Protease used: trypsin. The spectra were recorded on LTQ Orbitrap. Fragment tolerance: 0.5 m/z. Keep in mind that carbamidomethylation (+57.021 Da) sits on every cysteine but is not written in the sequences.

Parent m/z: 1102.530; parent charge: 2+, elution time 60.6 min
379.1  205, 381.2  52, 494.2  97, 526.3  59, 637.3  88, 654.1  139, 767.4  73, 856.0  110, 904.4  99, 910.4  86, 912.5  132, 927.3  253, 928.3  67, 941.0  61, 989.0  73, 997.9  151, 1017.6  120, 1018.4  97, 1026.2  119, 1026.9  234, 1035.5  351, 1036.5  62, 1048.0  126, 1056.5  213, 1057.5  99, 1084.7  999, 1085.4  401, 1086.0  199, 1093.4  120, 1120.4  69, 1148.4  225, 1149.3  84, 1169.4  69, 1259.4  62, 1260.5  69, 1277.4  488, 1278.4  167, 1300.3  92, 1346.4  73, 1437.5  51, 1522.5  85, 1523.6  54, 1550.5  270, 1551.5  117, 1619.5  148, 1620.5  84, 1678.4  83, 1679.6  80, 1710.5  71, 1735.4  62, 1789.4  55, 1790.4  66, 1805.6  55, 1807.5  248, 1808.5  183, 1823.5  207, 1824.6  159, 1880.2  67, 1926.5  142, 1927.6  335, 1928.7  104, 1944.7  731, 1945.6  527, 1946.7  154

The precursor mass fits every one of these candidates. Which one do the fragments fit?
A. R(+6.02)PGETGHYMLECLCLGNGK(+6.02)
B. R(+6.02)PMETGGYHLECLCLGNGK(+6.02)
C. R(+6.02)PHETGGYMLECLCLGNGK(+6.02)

C.

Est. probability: 0.99
Peak assignments: 379.1 is b3-H2O, 381.2 is y4, 494.2 is y5, 526.3 is b4, 637.3 is y6-NH3, 654.1 is y6, 767.4 is y7, 856.0 is b14^2, 904.4 is b8 or y16^2, 912.5 is b15^2, 927.3 is y8, 928.3 is y8 isotope, 941.0 is b16^2, 997.9 is b17^2, 1026.2 is b18^2, 1035.5 is b9, 1036.5 is b9 isotope, 1056.5 is y9, 1057.5 is y9 isotope, 1093.4 is p-H2O^2, 1120.4 is a10, 1148.4 is b10, 1149.3 is b10 isotope, 1169.4 is y10, 1259.4 is b11-H2O, 1260.5 is b11-NH3, 1277.4 is b11, 1278.4 is b11 isotope, 1300.3 is y11, 1437.5 is b12, 1522.5 is a13, 1550.5 is b13, 1551.5 is b13 isotope, 1678.4 is y15, 1679.6 is y15 isotope, 1710.5 is b14, 1789.4 is y16-H2O, 1805.6 is b15-H2O, 1807.5 is y16, 1808.5 is y16 isotope, 1823.5 is b15, 1824.6 is b15 isotope, 1927.6 is y17-NH3, 1928.7 is y17-NH3 isotope, 1944.7 is y17, 1945.6 is y17 isotope